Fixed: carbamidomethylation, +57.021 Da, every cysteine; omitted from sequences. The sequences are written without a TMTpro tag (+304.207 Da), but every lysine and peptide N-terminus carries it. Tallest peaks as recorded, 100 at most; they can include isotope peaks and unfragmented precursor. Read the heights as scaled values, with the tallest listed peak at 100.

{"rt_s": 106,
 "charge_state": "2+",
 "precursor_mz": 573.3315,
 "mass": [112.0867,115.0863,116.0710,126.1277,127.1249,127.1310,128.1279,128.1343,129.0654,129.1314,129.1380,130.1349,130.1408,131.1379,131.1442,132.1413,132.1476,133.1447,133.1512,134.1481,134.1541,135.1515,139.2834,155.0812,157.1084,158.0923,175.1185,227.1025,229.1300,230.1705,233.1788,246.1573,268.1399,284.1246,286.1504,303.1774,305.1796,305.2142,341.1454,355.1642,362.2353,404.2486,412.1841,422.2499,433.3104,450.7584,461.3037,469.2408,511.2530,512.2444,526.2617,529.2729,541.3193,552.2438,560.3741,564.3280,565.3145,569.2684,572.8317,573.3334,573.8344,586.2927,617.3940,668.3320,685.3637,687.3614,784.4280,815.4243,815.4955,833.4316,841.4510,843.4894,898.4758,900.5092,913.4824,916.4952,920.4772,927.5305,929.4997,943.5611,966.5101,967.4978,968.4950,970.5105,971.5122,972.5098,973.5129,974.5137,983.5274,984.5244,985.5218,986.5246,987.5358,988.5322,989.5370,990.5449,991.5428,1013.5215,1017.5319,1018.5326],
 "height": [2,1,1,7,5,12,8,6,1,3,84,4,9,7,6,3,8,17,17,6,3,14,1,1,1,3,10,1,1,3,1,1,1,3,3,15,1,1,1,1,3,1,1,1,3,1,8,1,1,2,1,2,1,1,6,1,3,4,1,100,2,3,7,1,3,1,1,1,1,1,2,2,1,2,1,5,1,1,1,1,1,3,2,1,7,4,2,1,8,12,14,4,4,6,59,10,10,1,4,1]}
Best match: GVVGPQ[+0.9840]GAR
Reliability: 0.98
Competing matches: none
Chemical formula: C43[13C]7H85N13[15N]2O15
Theoretical neutral mass: 1144.6525 Da
Error: -3.5 ppm
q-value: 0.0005
From protein: Collagen alpha-2(I) chain (COL1A2, P08123)
Protein's organism: Homo sapiens
Ion assignments:
m/z 175.1185: y1+
m/z 246.1573: y2+
m/z 303.1774: y3+
m/z 529.2729: y5+
m/z 586.2927: y6+
m/z 685.3637: y7+
m/z 784.4280: y8+
m/z 362.2353: b1+
m/z 461.3037: b2+
m/z 560.3741: b3+
m/z 617.3940: b4+
m/z 843.4894: b6+
m/z 900.5092: b7+
m/z 157.1084: y1-H2O+
m/z 158.0923: y1-NH3+
m/z 229.1300: y2-NH3+
m/z 286.1504: y3-NH3+
m/z 512.2444: y5-NH3+
m/z 569.2684: y6-NH3+
m/z 668.3320: y7-NH3+
m/z 433.3104: a2+
m/z 815.4955: a6+
m/z 564.3280: p-H2O++
m/z 573.3334: p++
m/z 284.1246: int. GPQ[+0.9840]
m/z 341.1454: int. GPQ[+0.9840]G
m/z 112.0867: immonium R-NH3
m/z 305.2142: cleaved tag
m/z 126.1277: reporter
m/z 127.1249: reporter
m/z 127.1310: reporter
m/z 128.1279: reporter
m/z 128.1343: reporter
m/z 129.1314: reporter
m/z 129.1380: reporter
m/z 130.1349: reporter
m/z 130.1408: reporter
m/z 131.1379: reporter
m/z 131.1442: reporter
m/z 132.1413: reporter
m/z 132.1476: reporter
m/z 133.1447: reporter
m/z 133.1512: reporter
m/z 134.1481: reporter
m/z 134.1541: reporter
m/z 135.1515: reporter
m/z 573.8344: p++ iso1

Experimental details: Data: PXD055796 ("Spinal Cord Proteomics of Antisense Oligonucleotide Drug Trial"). Sample organism: Homo sapiens. Experimental condition: run type: fraction series; material: spinal cord tissue; extract: high-pH reversed-phase peptide fraction; fraction: 58. Protease: trypsin. Peptides were fragmented with HCD and the spectra were recorded on Orbitrap Astral.